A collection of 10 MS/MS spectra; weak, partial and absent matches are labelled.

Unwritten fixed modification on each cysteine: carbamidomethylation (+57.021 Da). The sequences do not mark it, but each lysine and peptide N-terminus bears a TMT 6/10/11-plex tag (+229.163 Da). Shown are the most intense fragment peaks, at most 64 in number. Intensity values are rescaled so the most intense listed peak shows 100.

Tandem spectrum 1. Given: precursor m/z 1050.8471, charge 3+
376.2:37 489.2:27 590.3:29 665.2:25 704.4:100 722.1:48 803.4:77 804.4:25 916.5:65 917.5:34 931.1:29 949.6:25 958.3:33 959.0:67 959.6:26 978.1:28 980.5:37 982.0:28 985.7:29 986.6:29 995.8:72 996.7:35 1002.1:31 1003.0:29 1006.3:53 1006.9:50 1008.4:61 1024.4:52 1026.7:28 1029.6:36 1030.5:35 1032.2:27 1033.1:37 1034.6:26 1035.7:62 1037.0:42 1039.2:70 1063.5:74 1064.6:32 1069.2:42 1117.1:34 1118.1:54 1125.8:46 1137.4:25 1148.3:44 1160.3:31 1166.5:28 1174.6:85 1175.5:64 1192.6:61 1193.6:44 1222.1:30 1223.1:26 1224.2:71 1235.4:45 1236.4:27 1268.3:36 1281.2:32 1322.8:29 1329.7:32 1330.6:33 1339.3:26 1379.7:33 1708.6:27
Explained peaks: 376.2 -> y1 | 489.2 -> y2 | 590.3 -> y3 | 665.2 -> y9(2+) | 704.4 -> y4 | 722.1 -> y10(2+) | 803.4 -> y5 | 804.4 -> y5 M+1 | 916.5 -> y6 | 917.5 -> y6 M+1 | 931.1 -> b15-98(2+) | 949.6 -> y15-18(2+) | 959.0 -> y15(2+) | 1063.5 -> y7 | 1064.6 -> y7 M+1 | 1118.1 -> b17(2+) | 1137.4 -> b8-98 | 1148.3 -> y18(2+) | 1174.6 -> b18(2+) | 1192.6 -> y8 | 1193.6 -> y8 M+1 | 1224.2 -> b19(2+) | 1235.4 -> b8 | 1236.4 -> b8 M+1 | 1281.2 -> b20(2+) | 1322.8 -> b21-18(2+) | 1329.7 -> y9 | 1330.6 -> y9 M+1 | 1339.3 -> b22-98(2+) | 1708.6 -> b13
Top hit: DSS[Phospho]QEYTDSTGIDLHEFLVNTLK
Estimated confidence: doubtful, 30%
Close rivals: DS[Phospho]SQEYTDSTGIDLHEFLVNTLK [doubtful, 30%]; DSSQEYTDS[Phospho]TGIDLHEFLVNTLK [doubtful, 20%]; DSSQEYTDST[Phospho]GIDLHEFLVNTLK [doubtful, 10%]
Precursor neutral mass: 3149.519 Da

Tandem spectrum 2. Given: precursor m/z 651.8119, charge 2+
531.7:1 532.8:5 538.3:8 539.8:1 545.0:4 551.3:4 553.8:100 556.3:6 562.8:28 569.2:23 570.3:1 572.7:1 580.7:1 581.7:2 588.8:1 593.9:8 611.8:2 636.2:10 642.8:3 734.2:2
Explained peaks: nothing assigned
Top hit: none found
Precursor neutral mass: 1301.609 Da

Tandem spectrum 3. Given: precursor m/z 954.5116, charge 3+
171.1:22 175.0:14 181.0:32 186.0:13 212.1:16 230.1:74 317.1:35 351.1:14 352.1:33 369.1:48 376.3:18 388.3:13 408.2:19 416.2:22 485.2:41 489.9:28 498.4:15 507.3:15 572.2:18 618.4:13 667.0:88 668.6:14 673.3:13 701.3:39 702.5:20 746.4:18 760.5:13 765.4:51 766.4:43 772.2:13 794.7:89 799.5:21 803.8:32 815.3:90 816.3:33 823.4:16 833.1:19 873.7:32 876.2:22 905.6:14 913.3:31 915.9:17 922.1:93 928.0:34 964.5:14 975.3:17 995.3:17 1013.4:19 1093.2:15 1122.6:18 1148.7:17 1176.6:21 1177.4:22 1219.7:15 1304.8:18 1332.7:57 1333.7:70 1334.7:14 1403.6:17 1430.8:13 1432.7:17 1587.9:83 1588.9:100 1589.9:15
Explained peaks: 175.0 -> y1 | 317.1 -> b1 | 351.1 -> y3-18 | 352.1 -> y3-17 | 369.1 -> y3 | 388.3 -> a2 | 416.2 -> b2 | 485.2 -> b3-98 | 507.3 -> b8-98(2+) | 572.2 -> b4-98 | 618.4 -> y9(2+) or y15(3+) | 667.0 -> y10(2+) | 701.3 -> b5-98 | 746.4 -> y12(2+) | 760.5 -> y19(3+) | 765.4 -> y7 | 794.7 -> y13(2+) | 815.3 -> b6-98 | 816.3 -> b6-98 M+1 | 876.2 -> y14(2+) | 913.3 -> b6 | 922.1 -> prec-98(3+) | 975.3 -> y16(2+) | 1013.4 -> b8-98 | 1122.6 -> y8 | 1148.7 -> b18-98(2+) | 1176.6 -> b9-98 | 1332.7 -> y10 | 1587.9 -> y13 | 1588.9 -> y13 M+1
Top hit: SVS[Phospho]SENPTYPSAPLKPVTVPPR
Estimated confidence: leaning, 75%
Close rivals: SVSS[Phospho]ENPTYPSAPLKPVTVPPR [doubtful, 25%]
Precursor neutral mass: 2860.513 Da

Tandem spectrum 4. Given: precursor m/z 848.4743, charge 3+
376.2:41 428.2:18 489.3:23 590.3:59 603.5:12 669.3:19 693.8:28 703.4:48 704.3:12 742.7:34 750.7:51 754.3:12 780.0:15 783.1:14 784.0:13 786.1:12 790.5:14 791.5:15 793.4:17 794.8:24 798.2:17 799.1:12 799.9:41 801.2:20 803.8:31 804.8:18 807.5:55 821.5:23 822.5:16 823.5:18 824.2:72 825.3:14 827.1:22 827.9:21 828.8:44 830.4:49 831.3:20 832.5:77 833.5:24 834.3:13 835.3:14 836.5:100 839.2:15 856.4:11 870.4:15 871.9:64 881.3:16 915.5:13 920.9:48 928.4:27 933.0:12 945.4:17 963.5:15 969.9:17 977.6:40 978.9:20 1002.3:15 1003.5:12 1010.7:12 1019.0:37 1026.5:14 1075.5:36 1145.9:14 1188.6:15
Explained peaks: 376.2 -> y1 | 428.2 -> b6-98(2+) | 489.3 -> y2 | 590.3 -> y3 | 669.3 -> b10-18(2+) | 693.8 -> b11-98(2+) | 703.4 -> y4 | 704.3 -> y4 M+1 | 742.7 -> b11(2+) | 750.7 -> b12-98(2+) | 754.3 -> b5-98 | 799.9 -> b12(2+) | 807.5 -> b13-98(2+) | 832.5 -> y5 | 833.5 -> y5 M+1 | 856.4 -> b13(2+) | 871.9 -> b14-98(2+) | 920.9 -> b14(2+) | 928.4 -> b15-98(2+) | 945.4 -> y6 | 977.6 -> b15(2+) | 978.9 -> b16-98(2+) | 1019.0 -> b16-18(2+) | 1075.5 -> b17-18(2+) | 1188.6 -> y8
Top hit: VS[Phospho]RLSTSTTIENIEITIK
Estimated confidence: doubtful, 30%
Close rivals: VSRLS[Phospho]TSTTIENIEITIK [doubtful, 25%]; VSRLST[Phospho]STTIENIEITIK [doubtful, 15%]; VSRLSTSTT[Phospho]IENIEITIK [doubtful, 10%]; something unlisted [doubtful, 20%]
Precursor neutral mass: 2542.401 Da

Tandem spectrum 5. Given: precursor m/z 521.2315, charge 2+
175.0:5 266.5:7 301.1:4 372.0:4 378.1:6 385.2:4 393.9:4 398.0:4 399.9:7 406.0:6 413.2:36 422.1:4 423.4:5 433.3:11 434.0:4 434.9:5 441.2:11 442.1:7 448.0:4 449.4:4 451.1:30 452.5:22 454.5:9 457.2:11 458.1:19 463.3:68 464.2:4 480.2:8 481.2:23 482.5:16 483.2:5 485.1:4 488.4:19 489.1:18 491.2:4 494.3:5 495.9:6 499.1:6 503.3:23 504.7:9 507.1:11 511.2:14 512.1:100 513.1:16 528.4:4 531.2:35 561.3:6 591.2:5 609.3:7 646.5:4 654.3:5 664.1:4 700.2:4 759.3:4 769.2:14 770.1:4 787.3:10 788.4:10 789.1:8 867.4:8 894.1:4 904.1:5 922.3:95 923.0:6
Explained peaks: 175.0 -> y1 | 413.2 -> b3-98 | 483.2 -> a3 | 511.2 -> b3 | 512.1 -> prec-18(2+) | 531.2 -> y5 | 654.3 -> b6-98 | 769.2 -> b7-98 | 770.1 -> b7-98 M+1 | 867.4 -> b7
Top hit: GGS[Phospho]PGSDR
Estimated confidence: confident, 99%
Precursor neutral mass: 1040.448 Da

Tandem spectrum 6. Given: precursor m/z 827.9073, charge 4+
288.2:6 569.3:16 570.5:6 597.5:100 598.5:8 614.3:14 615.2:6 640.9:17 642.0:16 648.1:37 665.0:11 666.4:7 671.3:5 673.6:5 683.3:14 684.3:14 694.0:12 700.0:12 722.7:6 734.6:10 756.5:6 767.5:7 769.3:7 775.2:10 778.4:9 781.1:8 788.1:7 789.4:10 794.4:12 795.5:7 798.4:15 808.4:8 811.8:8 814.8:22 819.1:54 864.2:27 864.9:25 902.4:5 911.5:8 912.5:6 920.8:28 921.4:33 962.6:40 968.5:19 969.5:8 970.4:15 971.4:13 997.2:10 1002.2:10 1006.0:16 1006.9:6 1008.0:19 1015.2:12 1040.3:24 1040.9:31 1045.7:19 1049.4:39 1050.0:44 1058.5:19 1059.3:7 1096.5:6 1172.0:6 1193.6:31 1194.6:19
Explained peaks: nothing assigned
Top hit: not identified
Precursor neutral mass: 3307.600 Da

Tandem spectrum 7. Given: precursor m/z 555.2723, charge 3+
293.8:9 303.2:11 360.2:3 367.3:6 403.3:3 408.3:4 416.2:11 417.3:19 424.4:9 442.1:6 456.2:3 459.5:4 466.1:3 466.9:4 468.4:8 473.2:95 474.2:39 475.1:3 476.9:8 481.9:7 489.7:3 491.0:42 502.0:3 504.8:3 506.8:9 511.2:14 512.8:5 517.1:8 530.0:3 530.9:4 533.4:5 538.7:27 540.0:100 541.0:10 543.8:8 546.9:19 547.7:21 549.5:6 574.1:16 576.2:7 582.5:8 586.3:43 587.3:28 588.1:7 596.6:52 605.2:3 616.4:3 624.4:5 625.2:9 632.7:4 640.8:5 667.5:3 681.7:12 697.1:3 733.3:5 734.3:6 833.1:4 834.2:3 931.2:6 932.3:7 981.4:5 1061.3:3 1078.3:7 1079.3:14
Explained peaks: 293.8 -> y5(2+) | 303.2 -> y2 | 367.3 -> y6(2+) | 416.2 -> y3 | 417.3 -> b6-98(2+) | 424.4 -> y7(2+) | 456.2 -> y4-17 | 466.1 -> b6(2+) | 473.2 -> y4 | 474.2 -> y4 M+1 | 481.9 -> y8(2+) | 491.0 -> b7-98(2+) | 540.0 -> b7(2+) | 547.7 -> b8-98(2+) | 586.3 -> y5 | 596.6 -> b8(2+) | 625.2 -> y11-98(2+) or b9(2+) | 681.7 -> b10(2+) | 733.3 -> y6 | 931.2 -> b6 | 1078.3 -> b7
Top hit: SFS[Phospho]ADNFIGIQR
Estimated confidence: leaning, 75%
Close rivals: S[Phospho]FSADNFIGIQR [doubtful, 25%]
Precursor neutral mass: 1662.795 Da

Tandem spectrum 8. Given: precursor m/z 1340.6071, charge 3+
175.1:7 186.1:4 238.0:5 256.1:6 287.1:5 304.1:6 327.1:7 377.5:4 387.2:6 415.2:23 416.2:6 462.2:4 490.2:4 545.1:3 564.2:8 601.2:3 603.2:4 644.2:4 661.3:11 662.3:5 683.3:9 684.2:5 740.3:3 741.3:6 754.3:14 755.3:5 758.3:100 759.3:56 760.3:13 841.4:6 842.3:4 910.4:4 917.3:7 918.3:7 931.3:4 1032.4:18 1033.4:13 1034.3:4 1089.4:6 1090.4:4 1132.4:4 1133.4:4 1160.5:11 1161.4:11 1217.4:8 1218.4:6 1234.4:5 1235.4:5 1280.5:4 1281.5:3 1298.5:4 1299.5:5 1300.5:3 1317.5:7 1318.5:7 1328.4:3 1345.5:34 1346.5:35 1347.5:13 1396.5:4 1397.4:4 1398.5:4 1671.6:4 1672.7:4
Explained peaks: 175.1 -> y1 | 287.1 -> b1 | 304.1 -> y2 | 387.2 -> a2 | 415.2 -> b2 | 416.2 -> b2 M+1 | 564.2 -> y4 | 644.2 -> y5-17 | 661.3 -> y5 | 662.3 -> y5 M+1 | 683.3 -> b5 | 684.2 -> b5 M+1 | 740.3 -> y6-18 | 741.3 -> y6-17 | 754.3 -> b6 | 755.3 -> b6 M+1 | 758.3 -> y6 | 759.3 -> y6 M+1 | 841.4 -> y7-98 | 842.3 -> y7-98 M+1 | 917.3 -> b7 | 1032.4 -> b8 | 1033.4 -> b8 M+1 | 1089.4 -> b9 | 1090.4 -> b9 M+1 | 1132.4 -> a10 | 1160.5 -> b10 | 1217.4 -> b11 | 1218.4 -> b11 M+1 | 1280.5 -> y24-18(2+) | 1298.5 -> y12-98 | 1317.5 -> a12 | 1345.5 -> b12 | 1346.5 -> b12 M+1 | 1396.5 -> y12
Top hit: GQPGNAYDGAGQPSAAYLSM[Oxidation]SQGAVANANST[Phospho]PPPYER
Estimated confidence: leaning, 70%
Close rivals: GQPGNAYDGAGQPSAAYLSM[Oxidation]SQGAVANANS[Phospho]TPPPYER [doubtful, 25%]
Precursor neutral mass: 4018.799 Da

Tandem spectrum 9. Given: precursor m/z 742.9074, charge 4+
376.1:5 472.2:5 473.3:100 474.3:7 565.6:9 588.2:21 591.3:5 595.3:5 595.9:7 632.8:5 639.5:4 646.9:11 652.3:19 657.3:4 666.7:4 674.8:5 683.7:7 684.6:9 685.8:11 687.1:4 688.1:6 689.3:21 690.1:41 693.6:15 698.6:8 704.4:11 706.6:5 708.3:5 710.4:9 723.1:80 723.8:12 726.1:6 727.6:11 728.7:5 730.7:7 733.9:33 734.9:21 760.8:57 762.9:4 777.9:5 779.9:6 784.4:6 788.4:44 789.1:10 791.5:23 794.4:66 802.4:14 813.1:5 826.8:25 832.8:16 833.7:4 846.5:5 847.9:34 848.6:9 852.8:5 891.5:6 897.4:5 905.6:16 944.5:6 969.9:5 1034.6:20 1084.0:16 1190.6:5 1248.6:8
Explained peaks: 376.1 -> y1 | 473.3 -> y2 | 474.3 -> y2 M+1 | 588.2 -> y3 | 689.3 -> y4 | 784.4 -> y5-18 | 791.5 -> b10(2+) or y12-18(2+) | 802.4 -> y5 | 847.9 -> b11(2+) | 905.6 -> b12(2+) | 969.9 -> b13(2+) | 1034.6 -> b14(2+) | 1084.0 -> b15(2+) | 1248.6 -> b18(2+) or b19-98(2+)
Top hit: KVSVSES[Phospho]NVLLDEEVLTDPK
Estimated confidence: tentative, 55%
Close rivals: KVSVS[Phospho]ESNVLLDEEVLTDPK [doubtful, 30%]; KVS[Phospho]VSESNVLLDEEVLTDPK [doubtful, 15%]
Precursor neutral mass: 2967.600 Da

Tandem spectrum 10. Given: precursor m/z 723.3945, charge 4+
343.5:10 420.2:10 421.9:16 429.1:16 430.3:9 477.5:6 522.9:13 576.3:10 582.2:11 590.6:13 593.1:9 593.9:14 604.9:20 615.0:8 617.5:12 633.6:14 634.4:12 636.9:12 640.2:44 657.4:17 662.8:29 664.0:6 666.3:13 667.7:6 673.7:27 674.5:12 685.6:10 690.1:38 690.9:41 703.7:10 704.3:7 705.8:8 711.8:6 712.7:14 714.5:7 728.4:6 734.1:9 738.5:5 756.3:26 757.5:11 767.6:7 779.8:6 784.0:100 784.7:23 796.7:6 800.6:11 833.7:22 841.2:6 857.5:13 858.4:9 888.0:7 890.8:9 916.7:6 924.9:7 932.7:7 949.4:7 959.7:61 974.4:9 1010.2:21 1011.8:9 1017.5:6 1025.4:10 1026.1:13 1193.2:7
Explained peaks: 576.3 -> y3 | 617.5 -> y9(2+) | 657.4 -> b5 | 662.8 -> b11(2+) | 690.9 -> b12(2+) | 704.3 -> y4 | 738.5 -> b6-18 | 756.3 -> b6 | 757.5 -> b6 M+1 | 784.0 -> y12(2+) | 833.7 -> y13(2+) | 857.5 -> b7 | 858.4 -> b7 M+1 | 890.8 -> y14(2+) | 974.4 -> y15(2+) | 1017.5 -> y16(2+)
Top hit: ISVAGVTSS[Phospho]NVGYLAHAIHQVTK
Estimated confidence: leaning, 65%
Close rivals: ISVAGVTS[Phospho]SNVGYLAHAIHQVTK [doubtful, 35%]
Precursor neutral mass: 2889.549 Da

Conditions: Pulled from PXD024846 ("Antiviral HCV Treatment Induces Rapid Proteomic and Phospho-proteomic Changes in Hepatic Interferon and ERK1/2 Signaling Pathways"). The sample was taken from Homo sapiens. Instrument for these spectra: Orbitrap Fusion. Low-resolution MS/MS; allow 0.5 m/z on fragment masses.